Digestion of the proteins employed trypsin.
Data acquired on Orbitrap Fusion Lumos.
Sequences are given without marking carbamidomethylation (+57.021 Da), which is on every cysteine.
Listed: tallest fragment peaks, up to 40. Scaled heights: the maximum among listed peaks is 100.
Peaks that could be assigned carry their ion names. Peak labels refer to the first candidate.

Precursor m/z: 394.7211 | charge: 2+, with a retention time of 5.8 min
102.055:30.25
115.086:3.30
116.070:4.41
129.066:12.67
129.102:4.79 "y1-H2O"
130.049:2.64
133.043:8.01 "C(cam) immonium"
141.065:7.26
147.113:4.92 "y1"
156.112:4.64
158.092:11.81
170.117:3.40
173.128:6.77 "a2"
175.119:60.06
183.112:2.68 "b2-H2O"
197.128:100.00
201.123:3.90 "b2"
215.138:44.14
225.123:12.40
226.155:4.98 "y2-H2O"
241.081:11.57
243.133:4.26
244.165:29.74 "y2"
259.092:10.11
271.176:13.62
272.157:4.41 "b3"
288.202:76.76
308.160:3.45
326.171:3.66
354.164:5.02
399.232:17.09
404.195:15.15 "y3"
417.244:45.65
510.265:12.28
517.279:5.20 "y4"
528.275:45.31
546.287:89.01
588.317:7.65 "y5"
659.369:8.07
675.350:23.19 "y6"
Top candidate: LSALCPK, 90%
Elemental formula: C34H61N9O10S | Mass error: +1.8 ppm | Matched intensity: 16% | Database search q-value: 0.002 | Precursor neutral mass: 787.428 Da | Order taken from the database: none